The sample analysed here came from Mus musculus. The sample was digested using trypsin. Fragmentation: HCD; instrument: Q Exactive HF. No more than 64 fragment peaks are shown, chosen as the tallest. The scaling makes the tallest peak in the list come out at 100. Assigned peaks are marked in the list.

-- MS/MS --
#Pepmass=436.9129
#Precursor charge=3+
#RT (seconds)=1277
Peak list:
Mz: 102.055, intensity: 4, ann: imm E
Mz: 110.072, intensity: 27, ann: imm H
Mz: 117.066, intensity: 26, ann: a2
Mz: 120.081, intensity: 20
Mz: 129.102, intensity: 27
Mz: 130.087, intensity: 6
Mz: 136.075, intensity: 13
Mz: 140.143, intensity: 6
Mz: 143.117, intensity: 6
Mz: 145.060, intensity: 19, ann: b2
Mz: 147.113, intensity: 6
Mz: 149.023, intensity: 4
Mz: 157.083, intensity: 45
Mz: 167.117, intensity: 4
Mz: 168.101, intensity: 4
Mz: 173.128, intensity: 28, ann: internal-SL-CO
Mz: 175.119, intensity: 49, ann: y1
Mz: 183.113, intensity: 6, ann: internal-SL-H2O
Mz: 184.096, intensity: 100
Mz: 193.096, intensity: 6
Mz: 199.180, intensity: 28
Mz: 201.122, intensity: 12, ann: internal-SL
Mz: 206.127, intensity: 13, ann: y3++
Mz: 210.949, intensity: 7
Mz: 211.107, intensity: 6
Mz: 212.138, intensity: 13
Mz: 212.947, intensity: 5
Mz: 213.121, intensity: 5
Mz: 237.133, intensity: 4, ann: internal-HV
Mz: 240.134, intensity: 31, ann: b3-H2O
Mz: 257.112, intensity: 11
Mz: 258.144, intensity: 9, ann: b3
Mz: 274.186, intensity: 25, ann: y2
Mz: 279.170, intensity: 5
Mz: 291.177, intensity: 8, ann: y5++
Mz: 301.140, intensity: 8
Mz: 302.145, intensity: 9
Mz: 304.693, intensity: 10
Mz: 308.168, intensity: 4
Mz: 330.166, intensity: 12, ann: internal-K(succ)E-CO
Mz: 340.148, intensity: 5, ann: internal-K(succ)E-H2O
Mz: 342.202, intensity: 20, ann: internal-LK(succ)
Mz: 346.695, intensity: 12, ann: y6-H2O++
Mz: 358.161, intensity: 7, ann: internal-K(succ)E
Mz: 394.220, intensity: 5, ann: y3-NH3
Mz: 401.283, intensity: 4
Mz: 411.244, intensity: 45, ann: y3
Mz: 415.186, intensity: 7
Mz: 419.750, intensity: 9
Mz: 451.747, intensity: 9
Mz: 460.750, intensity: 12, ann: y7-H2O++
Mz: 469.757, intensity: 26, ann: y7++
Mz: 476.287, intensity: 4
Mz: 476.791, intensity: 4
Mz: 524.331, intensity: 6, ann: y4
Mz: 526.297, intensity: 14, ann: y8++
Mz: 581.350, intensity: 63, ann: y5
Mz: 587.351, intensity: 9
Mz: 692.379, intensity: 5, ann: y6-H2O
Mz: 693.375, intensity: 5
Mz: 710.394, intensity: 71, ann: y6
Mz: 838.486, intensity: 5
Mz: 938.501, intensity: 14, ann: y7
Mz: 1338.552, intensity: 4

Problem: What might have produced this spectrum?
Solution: GSLLK(succ)EGIHVR
Match probability: 0.90

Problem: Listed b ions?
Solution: b2 and b3.

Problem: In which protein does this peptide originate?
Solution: 2-oxoglutarate dehydrogenase complex component E1 (Ogdh, Q60597), residues 662 to 672; the same sequence is also encoded elsewhere (other genes: 1).